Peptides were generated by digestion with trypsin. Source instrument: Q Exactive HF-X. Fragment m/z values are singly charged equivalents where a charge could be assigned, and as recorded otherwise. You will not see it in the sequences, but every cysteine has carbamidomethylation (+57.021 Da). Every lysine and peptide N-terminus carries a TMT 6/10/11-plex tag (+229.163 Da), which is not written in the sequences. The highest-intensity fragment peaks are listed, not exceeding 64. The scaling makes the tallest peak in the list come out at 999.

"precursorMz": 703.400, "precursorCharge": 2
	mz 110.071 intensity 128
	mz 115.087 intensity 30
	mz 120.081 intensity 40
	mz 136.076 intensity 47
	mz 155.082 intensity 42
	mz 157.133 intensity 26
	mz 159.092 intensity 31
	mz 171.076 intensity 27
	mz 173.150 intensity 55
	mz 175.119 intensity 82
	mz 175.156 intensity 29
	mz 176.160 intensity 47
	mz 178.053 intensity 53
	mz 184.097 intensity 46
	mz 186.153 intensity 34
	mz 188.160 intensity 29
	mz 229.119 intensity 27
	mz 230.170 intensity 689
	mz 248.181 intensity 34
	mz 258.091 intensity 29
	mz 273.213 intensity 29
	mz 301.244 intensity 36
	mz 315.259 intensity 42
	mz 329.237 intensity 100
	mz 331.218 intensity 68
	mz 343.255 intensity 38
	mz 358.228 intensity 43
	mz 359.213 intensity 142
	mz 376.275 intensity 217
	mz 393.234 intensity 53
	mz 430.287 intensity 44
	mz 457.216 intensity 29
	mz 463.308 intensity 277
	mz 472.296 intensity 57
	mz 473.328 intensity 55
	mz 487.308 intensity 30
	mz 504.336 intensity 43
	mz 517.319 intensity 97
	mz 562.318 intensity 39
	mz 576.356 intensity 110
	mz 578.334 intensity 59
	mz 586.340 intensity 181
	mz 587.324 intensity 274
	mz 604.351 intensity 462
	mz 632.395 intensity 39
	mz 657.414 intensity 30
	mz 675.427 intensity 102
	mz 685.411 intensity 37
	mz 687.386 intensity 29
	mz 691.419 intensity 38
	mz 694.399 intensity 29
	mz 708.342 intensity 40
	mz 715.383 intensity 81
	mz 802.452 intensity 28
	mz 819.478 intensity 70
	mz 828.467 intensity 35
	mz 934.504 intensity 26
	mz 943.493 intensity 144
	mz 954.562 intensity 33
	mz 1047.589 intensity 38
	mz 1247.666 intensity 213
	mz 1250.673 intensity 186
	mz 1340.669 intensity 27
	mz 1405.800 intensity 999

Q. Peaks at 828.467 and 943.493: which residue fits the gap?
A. The two peaks differ by 115.026; this matches aspartate (D), residue mass 115.027.

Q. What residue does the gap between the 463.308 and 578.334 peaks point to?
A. Difference 115.026, in line with aspartate (D) (residue mass 115.027).

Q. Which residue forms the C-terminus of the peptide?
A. K, lysine.

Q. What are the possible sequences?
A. ELDQLDSK
Chance of being right: 99%

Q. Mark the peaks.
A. precursor = 1405.800, tag ion = 230.170, y(2) = 463.308, b(3) = 587.324, y(1) = 376.275, b(6) = 943.493, b(1) = 359.213, b(4) = 715.383, y(5) = 819.478, a(1) = 331.218, y(3) = 578.334, b(2) = 472.296, y(4) = 691.419, y(7) = 1047.589, b(5) = 828.467, a(4) = 687.386, precursor-H2O++ = 694.399, y(5)-NH3 = 802.452, y(6) = 934.504

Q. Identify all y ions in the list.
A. y1, y2, y3, y4, y5, y6 and y7.

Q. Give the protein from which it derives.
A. Pre-mRNA cleavage complex 2 protein Pcf11 (PCF11, O94913), residues 356 to 363.

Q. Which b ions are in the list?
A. b1, b2, b3, b4, b5 and b6.